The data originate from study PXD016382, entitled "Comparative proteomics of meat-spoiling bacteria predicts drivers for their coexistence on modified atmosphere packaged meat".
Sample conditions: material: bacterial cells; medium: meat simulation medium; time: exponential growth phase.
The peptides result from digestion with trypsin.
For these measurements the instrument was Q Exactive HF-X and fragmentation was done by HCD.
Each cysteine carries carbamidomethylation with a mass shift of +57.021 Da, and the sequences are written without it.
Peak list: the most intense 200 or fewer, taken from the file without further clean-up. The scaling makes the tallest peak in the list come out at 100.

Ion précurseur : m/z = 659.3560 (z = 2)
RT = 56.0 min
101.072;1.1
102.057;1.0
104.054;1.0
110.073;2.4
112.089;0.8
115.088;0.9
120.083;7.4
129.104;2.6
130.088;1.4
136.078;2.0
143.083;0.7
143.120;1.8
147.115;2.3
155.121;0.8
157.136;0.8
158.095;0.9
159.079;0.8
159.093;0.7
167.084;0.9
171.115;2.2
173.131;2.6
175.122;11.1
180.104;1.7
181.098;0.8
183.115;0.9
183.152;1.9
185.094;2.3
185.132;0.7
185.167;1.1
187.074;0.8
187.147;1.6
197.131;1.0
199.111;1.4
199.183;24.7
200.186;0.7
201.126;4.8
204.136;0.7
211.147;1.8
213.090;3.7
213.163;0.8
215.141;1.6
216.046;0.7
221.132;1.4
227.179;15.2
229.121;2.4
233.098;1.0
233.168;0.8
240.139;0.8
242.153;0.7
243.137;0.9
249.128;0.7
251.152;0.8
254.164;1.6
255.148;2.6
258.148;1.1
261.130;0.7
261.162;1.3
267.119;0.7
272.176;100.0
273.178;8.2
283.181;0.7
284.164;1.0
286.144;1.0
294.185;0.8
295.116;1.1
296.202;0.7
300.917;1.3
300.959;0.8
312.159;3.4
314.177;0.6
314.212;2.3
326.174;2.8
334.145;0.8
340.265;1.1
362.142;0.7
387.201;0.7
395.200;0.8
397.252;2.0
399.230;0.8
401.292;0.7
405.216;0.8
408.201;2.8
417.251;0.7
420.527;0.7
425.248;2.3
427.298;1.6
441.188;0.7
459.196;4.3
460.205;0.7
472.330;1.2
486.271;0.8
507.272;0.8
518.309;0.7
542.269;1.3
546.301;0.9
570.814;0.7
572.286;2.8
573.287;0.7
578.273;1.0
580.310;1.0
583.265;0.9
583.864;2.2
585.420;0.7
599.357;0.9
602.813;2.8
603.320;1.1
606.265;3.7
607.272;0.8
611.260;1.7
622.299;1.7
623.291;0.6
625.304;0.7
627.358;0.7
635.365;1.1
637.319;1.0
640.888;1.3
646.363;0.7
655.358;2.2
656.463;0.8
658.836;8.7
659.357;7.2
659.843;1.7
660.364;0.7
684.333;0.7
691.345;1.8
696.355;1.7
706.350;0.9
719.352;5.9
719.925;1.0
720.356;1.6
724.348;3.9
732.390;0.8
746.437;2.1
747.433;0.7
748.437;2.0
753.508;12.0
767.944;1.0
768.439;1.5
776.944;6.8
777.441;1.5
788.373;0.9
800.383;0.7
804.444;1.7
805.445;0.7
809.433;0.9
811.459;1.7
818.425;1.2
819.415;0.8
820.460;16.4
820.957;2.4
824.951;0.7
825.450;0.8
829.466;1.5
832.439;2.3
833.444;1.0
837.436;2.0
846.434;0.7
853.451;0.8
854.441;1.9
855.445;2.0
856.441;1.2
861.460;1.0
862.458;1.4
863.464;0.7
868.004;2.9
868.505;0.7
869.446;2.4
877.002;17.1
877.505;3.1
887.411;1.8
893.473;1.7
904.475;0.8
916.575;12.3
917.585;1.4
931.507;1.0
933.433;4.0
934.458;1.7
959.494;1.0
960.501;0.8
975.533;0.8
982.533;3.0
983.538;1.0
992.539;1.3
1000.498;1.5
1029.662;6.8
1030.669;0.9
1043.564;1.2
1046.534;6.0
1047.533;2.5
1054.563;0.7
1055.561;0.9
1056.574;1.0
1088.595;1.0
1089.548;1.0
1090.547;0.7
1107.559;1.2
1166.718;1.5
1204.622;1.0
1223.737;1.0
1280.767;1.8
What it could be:
  IPDVM(ox)FIVDPR (prob. 99%)
PTMs: oxidation on M5
Molecular formula: C60H96N14O17S
Monoisotopic mass: 1316.6799 Da
Bond coverage: 10 of 10
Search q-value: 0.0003
Neutral mass: 1316.697 Da
Peaks accounted for: 104.05 = immonium M; 112.09 = immonium R-NH3; 120.08 = immonium F; 158.10 = y1-NH3; 175.12 = y1; 183.15 = a2; 211.15 = b2; 254.16 = y2-H2O; 255.15 = y2-NH3; 272.18 = y2; 273.18 = y2 13C; 312.16 = internal PDV; 326.17 = b3; 362.14 = internal DVM(ox); 387.20 = y3; 397.25 = a4; 408.20 = internal M(ox)FI; 425.25 = b4; 459.20 = internal PDVM(ox); 486.27 = y4; 507.27 = internal VM(ox)FI; 570.81 = y10-CH4SO++; 572.29 = b5; 573.29 = b5 13C; 599.36 = y5; 602.81 = y10++; 603.32 = y10++ 13C; 606.27 = internal PDVM(ox)F; 607.27 = internal PDVM(ox)F 13C; 627.36 = p-CH4SO++; 655.36 = b6-CH4SO; 659.36 = p++; 719.35 = b6; 720.36 = b6 13C; 746.44 = y6; 768.44 = b7-CH4SO; 804.44 = a7; 805.45 = a7 13C; 829.47 = y7-CH4SO; 832.44 = b7; 833.44 = b7 13C; 893.47 = y7; 931.51 = b8; 982.53 = b9-CH4SO; 983.54 = b9-CH4SO 13C; 992.54 = y8; 1043.56 = y9-CH4SO; 1046.53 = b9; 1047.53 = b9 13C; 1089.55 = y9-H2O; 1090.55 = y9-H2O 13C; 1107.56 = y9; 1204.62 = y10